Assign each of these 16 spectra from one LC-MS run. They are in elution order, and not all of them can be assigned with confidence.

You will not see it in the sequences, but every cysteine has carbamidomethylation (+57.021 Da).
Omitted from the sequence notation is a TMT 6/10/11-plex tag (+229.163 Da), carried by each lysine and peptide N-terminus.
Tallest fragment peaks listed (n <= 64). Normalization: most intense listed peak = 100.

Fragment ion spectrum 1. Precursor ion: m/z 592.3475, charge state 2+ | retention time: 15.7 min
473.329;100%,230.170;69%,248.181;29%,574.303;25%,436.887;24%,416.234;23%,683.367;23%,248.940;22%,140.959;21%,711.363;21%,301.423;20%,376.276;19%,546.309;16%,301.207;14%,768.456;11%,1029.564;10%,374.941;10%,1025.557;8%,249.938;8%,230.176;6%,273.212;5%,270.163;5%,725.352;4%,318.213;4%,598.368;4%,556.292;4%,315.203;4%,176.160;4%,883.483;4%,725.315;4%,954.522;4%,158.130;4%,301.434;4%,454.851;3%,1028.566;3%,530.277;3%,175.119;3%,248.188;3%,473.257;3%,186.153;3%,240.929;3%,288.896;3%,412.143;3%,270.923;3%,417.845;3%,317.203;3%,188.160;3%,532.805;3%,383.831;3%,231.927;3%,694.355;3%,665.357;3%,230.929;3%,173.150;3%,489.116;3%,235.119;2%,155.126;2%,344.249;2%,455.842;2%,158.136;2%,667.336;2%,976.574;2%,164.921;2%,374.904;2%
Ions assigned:
mz,ion
473.329,y2+
230.170,cleaved tag
574.303,b4+
416.234,b2+
683.367,a5+
711.363,b5+
376.276,y1+
546.309,a4+
301.207,b1+
768.456,y5+
273.212,a1+
556.292,b4-H2O+
883.483,y6+
473.257,b3+
Matches:
1. AN[+0.9840]GTHPK, secure, 99%

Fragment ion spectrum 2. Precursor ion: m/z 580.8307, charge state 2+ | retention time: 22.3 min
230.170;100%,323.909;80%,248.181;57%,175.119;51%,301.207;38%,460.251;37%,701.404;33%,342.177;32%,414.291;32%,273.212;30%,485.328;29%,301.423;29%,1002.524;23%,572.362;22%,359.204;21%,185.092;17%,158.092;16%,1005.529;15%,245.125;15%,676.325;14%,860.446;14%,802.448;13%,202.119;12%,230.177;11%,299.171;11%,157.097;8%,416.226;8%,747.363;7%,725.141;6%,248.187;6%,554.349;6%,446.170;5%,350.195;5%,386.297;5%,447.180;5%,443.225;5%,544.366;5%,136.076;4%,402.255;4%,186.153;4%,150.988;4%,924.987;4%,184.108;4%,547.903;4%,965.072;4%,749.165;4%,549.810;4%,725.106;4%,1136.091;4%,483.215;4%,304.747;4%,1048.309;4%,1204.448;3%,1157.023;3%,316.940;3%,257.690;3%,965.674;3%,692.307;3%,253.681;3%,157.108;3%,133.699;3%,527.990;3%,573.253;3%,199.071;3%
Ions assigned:
mz,ion
230.170,cleaved tag
175.119,y1+
301.207,b1+
460.251,y4+
701.404,b5+
342.177,y3-NH3+
414.291,b2+
273.212,a1+
485.328,b3+
572.362,b4+
359.204,y3+
185.092,internal-PS
158.092,y1-NH3+
245.125,y2-NH3+
676.325,y6+
860.446,y8+
802.448,b6+
157.097,internal-PS-CO
747.363,y7+
554.349,b4-H2O+
386.297,a2+
443.225,y4-NH3+
544.366,a4+
157.108,y1-H2O+
Matches:
1. ALASQ[+0.9840]TPSR, secure, 99%

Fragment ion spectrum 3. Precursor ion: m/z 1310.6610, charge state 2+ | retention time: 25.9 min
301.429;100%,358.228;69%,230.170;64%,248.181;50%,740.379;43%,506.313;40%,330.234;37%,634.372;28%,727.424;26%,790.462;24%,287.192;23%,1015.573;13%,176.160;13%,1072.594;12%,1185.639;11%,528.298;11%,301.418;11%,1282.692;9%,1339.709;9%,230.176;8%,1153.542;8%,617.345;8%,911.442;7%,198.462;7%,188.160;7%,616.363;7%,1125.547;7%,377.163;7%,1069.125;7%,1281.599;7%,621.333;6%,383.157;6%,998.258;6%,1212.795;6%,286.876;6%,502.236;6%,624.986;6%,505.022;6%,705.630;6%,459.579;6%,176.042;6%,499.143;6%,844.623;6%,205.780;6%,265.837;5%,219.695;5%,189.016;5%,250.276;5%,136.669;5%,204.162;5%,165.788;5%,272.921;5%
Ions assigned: no assignments
Matches: not identified

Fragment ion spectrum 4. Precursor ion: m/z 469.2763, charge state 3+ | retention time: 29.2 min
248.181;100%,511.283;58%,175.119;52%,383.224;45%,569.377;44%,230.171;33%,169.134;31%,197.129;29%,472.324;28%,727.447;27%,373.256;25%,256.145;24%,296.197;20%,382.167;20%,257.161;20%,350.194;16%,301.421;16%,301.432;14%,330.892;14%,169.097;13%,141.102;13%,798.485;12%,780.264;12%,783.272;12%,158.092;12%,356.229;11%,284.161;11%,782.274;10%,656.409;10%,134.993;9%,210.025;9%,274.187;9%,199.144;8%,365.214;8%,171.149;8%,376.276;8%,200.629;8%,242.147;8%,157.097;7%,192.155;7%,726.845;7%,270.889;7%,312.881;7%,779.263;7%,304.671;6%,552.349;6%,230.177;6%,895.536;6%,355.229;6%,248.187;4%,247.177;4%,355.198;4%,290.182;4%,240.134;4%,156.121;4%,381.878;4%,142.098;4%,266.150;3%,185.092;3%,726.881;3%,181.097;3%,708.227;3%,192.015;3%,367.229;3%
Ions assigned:
mz,ion
511.283,b2+
175.119,y1+
383.224,b1+
569.377,y5+
230.171,cleaved tag
169.134,internal-PV-CO
197.129,internal-PV
472.324,y4+
727.447,y7+
373.256,y3+
256.145,b2++
296.197,internal-PVV
257.161,y2-NH3+
169.097,internal-PA
141.102,internal-PA-CO
798.485,y8+
158.092,y1-NH3+
356.229,y3-NH3+
284.161,internal-SPV
656.409,y6+
274.187,y2+
199.144,internal-VV
171.149,internal-VV-CO
157.097,internal-SP-CO
304.671,b3++
552.349,y5-NH3+
895.536,y9+
355.229,a1+
355.198,internal-ASPV
240.134,internal-PAA
266.150,internal-SPV-H2O
185.092,internal-SP
Matches:
1. H[+15.9949]QPAASPVVVR, favoured, 75%

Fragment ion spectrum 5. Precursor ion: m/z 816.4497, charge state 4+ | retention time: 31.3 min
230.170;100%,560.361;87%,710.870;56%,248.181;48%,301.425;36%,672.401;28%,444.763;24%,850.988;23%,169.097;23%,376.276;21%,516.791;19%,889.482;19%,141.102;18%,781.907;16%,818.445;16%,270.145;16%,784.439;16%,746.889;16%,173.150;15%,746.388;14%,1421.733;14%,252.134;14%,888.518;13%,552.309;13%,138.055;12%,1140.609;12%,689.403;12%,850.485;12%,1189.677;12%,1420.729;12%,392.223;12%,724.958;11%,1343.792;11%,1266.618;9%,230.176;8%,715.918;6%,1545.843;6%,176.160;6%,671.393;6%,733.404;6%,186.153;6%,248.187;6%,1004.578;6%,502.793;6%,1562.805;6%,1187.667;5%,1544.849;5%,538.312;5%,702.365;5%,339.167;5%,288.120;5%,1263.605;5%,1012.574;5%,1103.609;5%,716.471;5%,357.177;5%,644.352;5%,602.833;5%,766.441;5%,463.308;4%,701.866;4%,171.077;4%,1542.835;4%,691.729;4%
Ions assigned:
mz,ion
230.170,cleaved tag
560.361,y3+
710.870,b10++
672.401,y8++
444.763,b4++
850.988,y12++ isotope
169.097,internal-AP
376.276,y1+
516.791,b6++
889.482,y6+
141.102,internal-AP-CO
781.907,b12++
818.445,y5+
270.145,internal-PAT
784.439,internal-PKAEE
746.889,b11++ isotope
746.388,b11++
1421.733,b10+ isotope
252.134,internal-PAT-H2O
888.518,b4+
552.309,b7++
689.403,y4+
850.485,y12++
1420.729,b10+
1343.792,y8+
715.918,y9++
671.393,y4-H2O+
1562.805,b12+
702.365,b10-H2O++ isotope
288.120,internal-TDA
1103.609,b7+
716.471,b2+
357.177,internal-PATS
644.352,b9-H2O++
602.833,b8++
766.441,y10++
463.308,y2+
701.866,b10-H2O++
Matches:
1. KEGDGSATTDAAPATSPKAEEPSK as its M+1 isotope, secure, 99%

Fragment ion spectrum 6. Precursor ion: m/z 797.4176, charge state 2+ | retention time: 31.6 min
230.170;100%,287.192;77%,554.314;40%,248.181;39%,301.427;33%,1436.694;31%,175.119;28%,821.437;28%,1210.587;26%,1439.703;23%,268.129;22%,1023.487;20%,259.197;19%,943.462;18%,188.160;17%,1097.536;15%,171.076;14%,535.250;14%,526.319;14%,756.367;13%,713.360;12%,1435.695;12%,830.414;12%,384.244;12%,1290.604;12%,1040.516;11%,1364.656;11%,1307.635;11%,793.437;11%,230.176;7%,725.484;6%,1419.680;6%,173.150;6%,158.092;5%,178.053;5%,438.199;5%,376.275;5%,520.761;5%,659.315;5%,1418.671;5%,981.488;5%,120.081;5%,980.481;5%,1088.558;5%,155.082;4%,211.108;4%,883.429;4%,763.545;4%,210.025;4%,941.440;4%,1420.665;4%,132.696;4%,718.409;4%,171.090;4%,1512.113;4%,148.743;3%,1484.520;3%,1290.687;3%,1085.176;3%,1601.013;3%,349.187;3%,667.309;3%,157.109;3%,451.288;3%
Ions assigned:
mz,ion
230.170,cleaved tag
287.192,b1+
554.314,b4+
175.119,y1+
821.437,b7+
1210.587,y12+
268.129,internal-PP[+15.9949]G
1023.487,y10-NH3+
259.197,a1+
943.462,y9+
1097.536,y11+
171.076,internal-P[+15.9949]G
535.250,internal-PP[+15.9949]GPP[+15.9949]G
526.319,a4+
756.367,y7-NH3+
830.414,y8+
384.244,b2+
1290.604,y13-NH3+
1040.516,y10+
1307.635,y13+
793.437,a7+
158.092,y1-NH3+
438.199,internal-P[+15.9949]GPP[+15.9949]G
520.761,y10++
659.315,y6-NH3+
120.081,imm. F
1088.558,b10+
155.082,internal-GP
211.108,internal-PP[+15.9949]
157.109,y1-H2O+
Matches:
1. GPP[+15.9949]GPP[+15.9949]GPP[+15.9949]GPSFR, favoured, 75%

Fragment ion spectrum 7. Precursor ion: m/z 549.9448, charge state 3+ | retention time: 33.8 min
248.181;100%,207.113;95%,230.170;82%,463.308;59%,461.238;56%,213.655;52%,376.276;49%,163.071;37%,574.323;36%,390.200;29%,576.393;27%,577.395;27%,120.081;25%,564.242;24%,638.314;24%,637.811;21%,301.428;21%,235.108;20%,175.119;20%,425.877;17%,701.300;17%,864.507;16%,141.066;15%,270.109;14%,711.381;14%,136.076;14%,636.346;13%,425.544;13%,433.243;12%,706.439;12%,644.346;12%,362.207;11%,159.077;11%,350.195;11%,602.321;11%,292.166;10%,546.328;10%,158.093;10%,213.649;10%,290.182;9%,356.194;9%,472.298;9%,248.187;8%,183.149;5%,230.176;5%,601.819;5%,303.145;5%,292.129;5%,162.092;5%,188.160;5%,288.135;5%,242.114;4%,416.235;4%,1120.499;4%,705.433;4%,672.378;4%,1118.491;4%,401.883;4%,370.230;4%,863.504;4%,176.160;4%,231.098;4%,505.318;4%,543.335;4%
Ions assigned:
mz,ion
230.170,cleaved tag
461.238,b2+
163.071,y2+
574.323,b3+
390.200,b1+
564.242,internal-YRED
638.314,b8++ isotope
637.811,b8++
711.381,b4+
136.076,imm. Y
433.243,a2+
362.207,a1+
546.328,a3+
356.194,b4++
Matches:
1. CAIHYREDPLSG as its M+1 isotope, secure, 99%

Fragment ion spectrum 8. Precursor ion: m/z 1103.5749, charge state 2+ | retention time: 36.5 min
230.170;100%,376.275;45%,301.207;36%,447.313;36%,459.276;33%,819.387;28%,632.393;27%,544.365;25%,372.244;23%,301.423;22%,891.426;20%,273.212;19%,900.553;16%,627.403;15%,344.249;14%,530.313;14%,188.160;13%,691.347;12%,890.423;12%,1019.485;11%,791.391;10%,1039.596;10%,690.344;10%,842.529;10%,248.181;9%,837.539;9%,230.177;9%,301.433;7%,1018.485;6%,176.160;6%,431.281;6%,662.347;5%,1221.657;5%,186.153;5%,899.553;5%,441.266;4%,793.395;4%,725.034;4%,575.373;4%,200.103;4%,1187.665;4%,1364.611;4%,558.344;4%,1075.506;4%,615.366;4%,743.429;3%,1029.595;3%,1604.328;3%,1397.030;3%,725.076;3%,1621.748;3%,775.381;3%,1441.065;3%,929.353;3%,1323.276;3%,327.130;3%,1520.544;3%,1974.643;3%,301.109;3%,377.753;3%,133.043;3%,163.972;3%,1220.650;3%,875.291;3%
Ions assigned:
mz,ion
230.170,cleaved tag
376.275,y1+
301.207,b1+
447.313,y2+
459.276,b3+
819.387,b6+
632.393,y4+
372.244,b2+
891.426,b7+ isotope
273.212,a1+
900.553,y7+ isotope
344.249,a2+
530.313,b4+
691.347,b5+ isotope
890.423,b7+
1019.485,b8+ isotope
791.391,a6+
690.344,b5+
842.529,y6+
1018.485,b8+
431.281,a3+
662.347,a5+
899.553,y7+
441.266,b3-H2O+
575.373,y3+
200.103,internal-AQ
558.344,y3-NH3+
1075.506,b9+
615.366,y4-NH3+
133.043,imm. C(cam)
Matches:
1. AASACEAQGTEGPLGQAK as its M+2 isotope, secure, 99%

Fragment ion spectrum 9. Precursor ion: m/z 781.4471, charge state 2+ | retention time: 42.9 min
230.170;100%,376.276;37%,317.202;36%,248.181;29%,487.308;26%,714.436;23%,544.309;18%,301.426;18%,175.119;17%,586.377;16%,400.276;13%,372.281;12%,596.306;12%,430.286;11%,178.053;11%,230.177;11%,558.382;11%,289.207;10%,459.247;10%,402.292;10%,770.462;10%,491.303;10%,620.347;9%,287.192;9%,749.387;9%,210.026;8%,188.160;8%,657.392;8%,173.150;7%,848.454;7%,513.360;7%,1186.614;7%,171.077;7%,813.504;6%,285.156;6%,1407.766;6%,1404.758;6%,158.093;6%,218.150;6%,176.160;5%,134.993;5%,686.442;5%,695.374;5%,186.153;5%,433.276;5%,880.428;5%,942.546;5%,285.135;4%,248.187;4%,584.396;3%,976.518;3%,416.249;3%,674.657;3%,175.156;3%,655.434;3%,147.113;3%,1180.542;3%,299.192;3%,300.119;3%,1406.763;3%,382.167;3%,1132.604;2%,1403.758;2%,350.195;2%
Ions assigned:
mz,ion
230.170,cleaved tag
376.276,y1+
317.202,b1+
487.308,b3+
714.436,b5+
586.377,b4+
430.286,b2+
558.382,a4+
289.207,a1+
402.292,a2+
491.303,y2+
620.347,y3+
749.387,y4+
848.454,y5+
1186.614,b9+
813.504,b6+
285.156,internal-GVQ
686.442,a5+
942.546,b7+
976.518,y6+
1132.604,y8+
Matches:
1. SIGVQVEEDK, secure, 99%

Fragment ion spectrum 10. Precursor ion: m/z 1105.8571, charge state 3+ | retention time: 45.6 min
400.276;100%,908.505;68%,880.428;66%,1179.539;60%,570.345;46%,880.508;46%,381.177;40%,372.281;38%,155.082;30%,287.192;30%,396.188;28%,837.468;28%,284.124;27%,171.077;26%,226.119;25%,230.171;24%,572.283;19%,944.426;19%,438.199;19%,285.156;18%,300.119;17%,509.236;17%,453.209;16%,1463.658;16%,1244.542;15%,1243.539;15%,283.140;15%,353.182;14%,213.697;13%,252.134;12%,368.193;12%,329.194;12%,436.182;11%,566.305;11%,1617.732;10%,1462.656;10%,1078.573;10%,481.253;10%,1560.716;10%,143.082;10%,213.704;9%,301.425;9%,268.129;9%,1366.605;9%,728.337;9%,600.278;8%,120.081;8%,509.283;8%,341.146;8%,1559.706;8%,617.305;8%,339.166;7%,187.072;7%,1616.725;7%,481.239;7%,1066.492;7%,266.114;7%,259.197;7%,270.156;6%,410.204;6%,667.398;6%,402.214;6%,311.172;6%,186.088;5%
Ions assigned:
mz,ion
400.276,b2+
908.505,b8+
880.428,y10-CH4SO+
1179.539,y13-CH4SO+
570.345,b4+
880.508,a8+
381.177,internal-P[+15.9949]GPP[+15.9949]
372.281,a2+
287.192,b1+
396.188,internal-P[+15.9949]GPQ
837.468,b7+
284.124,internal-PGE
230.171,cleaved tag
944.426,y10+
438.199,internal-P[+15.9949]GPP[+15.9949]G
300.119,internal-GEP[+15.9949]
509.236,internal-P[+15.9949]GPP[+15.9949]GA
453.209,internal-P[+15.9949]GPQG
1463.658,y16-CH4SO+ isotope
1244.542,y13+ isotope
1243.539,y13+
283.140,internal-GPQ
252.134,internal-GPP
329.194,y3+
566.305,y6-CH4SO+
1617.732,y18-CH4SO+ isotope
1462.656,y16-CH4SO+
1078.573,b10+
1560.716,y17-CH4SO+ isotope
268.129,internal-P[+15.9949]GP
600.278,internal-P[+15.9949]GPQGF
120.081,imm. F
509.283,y5-CH4SO+
1559.706,y17-CH4SO+
339.166,internal-PP[+15.9949]GA
1616.725,y18-CH4SO+
1066.492,y12-CH4SO+
266.114,internal-PGE-H2O
259.197,a1+
667.398,b5+
Matches:
1. GLP[+15.9949]GPP[+15.9949]GAP[+15.9949]GPQGFQGPPGEP[+15.9949]GEP[+15.9949]GGSGPM[+15.9949]GPR, outside chance, 30%
2. GLP[+15.9949]GPP[+15.9949]GAP[+15.9949]GPQGFQGPPGEP[+15.9949]GEP[+15.9949]GGSGP[+15.9949]MGPR, outside chance, 5%
The fragments leave the site open.

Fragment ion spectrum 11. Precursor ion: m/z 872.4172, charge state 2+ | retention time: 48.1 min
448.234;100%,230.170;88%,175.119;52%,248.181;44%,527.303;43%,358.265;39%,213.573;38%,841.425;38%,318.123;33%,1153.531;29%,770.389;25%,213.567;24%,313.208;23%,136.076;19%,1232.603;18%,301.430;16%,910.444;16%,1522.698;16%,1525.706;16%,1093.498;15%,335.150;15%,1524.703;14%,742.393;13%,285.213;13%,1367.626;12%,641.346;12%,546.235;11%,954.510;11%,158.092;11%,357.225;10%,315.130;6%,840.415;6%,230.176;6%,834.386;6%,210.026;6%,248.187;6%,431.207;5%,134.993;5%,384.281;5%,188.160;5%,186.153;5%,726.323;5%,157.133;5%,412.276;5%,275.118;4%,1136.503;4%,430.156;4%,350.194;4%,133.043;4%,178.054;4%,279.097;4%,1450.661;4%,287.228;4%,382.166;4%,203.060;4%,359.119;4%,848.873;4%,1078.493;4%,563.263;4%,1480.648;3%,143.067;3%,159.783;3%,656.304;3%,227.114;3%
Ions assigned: no assignments
Matches: no peptide assigned

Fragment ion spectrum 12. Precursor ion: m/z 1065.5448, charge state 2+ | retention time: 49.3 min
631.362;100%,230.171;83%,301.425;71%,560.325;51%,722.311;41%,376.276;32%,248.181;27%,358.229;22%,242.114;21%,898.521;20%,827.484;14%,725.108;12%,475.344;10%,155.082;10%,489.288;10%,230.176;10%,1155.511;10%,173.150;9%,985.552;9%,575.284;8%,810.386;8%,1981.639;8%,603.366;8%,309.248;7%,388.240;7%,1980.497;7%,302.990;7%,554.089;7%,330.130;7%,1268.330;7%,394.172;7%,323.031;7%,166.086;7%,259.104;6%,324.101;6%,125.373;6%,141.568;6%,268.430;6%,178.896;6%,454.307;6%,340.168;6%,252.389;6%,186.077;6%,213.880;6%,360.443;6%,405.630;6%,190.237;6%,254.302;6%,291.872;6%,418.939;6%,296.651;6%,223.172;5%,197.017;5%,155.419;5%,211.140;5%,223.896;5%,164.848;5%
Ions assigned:
mz,ion
631.362,b5+
230.171,cleaved tag
560.325,b4+
722.311,y9+
242.114,internal-SPG
898.521,b8+
827.484,b7+
489.288,b3+
985.552,b9+
603.366,a5+
388.240,b2+
394.172,y5+
166.086,y1+
259.104,internal-SGGG
Matches:
1. ASTAAPVASPAAPSPGSSGGGGF, probable, 90%

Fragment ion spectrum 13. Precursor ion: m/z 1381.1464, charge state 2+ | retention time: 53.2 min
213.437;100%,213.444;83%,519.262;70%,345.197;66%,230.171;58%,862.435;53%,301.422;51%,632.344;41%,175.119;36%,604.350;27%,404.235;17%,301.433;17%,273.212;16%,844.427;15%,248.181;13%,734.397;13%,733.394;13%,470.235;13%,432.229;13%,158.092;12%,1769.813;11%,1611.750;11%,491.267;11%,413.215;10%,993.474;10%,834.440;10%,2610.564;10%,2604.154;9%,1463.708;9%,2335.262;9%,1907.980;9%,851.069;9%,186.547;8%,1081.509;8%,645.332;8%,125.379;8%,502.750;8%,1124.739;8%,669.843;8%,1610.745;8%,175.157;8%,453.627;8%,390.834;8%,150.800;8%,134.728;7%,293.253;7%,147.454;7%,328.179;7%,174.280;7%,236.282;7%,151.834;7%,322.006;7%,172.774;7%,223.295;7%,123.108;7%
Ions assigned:
mz,ion
519.262,b3+
345.197,b1+
230.171,cleaved tag
862.435,b6+
632.344,b4+
175.119,y1+
604.350,a4+
404.235,a2+
844.427,b6-H2O+
733.394,b5+
470.235,y5-NH3+
432.229,b2+
158.092,y1-NH3+
1611.750,y18+ isotope
491.267,a3+
413.215,y4-NH3+
993.474,b7+
834.440,a6+
645.332,y7+
1610.745,y18+
Matches:
1. DSSLTEMSASSMSSAGSTVASAGPSAR, probable, 90%

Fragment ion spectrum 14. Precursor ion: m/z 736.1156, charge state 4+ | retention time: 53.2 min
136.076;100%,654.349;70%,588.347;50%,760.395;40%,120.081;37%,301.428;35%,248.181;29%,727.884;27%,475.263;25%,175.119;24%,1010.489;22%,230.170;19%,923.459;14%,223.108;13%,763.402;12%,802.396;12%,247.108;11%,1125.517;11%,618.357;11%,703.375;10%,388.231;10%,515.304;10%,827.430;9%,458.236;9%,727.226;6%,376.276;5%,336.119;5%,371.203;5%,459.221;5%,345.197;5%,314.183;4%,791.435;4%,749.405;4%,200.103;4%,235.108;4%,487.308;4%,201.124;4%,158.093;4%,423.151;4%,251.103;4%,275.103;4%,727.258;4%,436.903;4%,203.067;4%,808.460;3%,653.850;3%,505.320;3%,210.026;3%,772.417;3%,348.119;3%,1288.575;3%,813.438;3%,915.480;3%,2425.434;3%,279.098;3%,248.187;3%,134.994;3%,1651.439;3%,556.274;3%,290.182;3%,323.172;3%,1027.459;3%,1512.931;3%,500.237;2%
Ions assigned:
mz,ion
136.076,imm. Y
654.349,b10++
588.347,y6+
760.395,y8+
120.081,imm. F
727.884,b11++
475.263,y5+
175.119,y1+
1010.489,y10+
230.170,cleaved tag
923.459,y9+
223.108,internal-SY-CO
763.402,b12++
703.375,y7+
388.231,y4+
515.304,b3+
827.430,b13++
458.236,y5-NH3+
336.119,internal-YGD
371.203,y4-NH3+
345.197,b1+
314.183,y3-NH3+
791.435,b5-NH3+
200.103,internal-AQ
487.308,a3+
201.124,internal-IS
158.093,y1-NH3+
423.151,internal-SYGD
251.103,internal-SY
808.460,b5+
500.237,internal-PVSTD
Matches:
1. N[+0.9840]GLHRPVSTDFAQYNSYGDISGGVR as its M+1 isotope, probable, 90%

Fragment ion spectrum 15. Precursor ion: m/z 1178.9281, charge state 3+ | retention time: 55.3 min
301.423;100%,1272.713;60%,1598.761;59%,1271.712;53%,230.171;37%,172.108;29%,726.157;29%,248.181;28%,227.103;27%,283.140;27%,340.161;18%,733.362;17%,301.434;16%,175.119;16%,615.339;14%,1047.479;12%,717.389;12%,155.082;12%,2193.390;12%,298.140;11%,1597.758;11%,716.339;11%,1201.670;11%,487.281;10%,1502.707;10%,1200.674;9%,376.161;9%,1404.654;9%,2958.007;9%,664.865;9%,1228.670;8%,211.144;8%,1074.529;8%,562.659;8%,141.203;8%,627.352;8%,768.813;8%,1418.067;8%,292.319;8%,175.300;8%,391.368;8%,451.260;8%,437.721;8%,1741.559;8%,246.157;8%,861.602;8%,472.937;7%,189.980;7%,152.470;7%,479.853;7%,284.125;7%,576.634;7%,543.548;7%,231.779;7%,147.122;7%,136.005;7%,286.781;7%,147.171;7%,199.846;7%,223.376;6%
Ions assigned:
mz,ion
1598.761,y15+ isotope
230.171,cleaved tag
733.362,y7+
175.119,y1+
1047.479,y10+
717.389,b4+
1597.758,y15+
716.339,y7-NH3+
1201.670,a10+ isotope
1200.674,a10+
1228.670,b10+
451.260,b6++
246.157,y2+
Matches:
1. RMAEIAAAGQAPGQGPEAPPIQDEGQGPGFEAR as its M+2 isotope, probable, 85%

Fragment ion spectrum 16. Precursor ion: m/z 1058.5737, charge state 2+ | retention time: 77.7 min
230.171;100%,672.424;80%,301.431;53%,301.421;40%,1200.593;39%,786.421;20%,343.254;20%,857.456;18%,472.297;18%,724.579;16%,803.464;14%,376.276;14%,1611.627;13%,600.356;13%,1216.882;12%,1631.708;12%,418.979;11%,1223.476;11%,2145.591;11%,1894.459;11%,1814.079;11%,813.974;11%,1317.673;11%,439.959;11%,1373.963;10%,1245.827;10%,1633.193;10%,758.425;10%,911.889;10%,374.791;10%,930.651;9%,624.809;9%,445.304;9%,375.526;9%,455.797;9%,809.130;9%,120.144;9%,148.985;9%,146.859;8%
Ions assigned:
mz,ion
230.171,cleaved tag
672.424,y4+
1200.593,b9+
786.421,b5+
343.254,b1+
857.456,b6+
472.297,b2+
803.464,y5+
376.276,y1+
600.356,b3+
758.425,a5+
Matches:
1. LEQGQ[+0.9840]AIDDLMPAQK, probable, 95%

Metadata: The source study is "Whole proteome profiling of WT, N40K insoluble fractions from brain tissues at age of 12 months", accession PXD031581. The sample material stems from Mus musculus. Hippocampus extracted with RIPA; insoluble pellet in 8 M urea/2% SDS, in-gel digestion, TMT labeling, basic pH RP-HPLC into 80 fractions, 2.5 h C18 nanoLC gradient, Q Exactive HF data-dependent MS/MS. The sample: run type: fraction series; material: hippocampus; time: 12 months of age; extract: RIPA-insoluble fraction (8 M urea, 2% SDS); tmt mix: wild type and N40K transgenic; fraction: 34. Proteins were proteolysed with trypsin. Spectra from Q Exactive HF, fragmentation method HCD.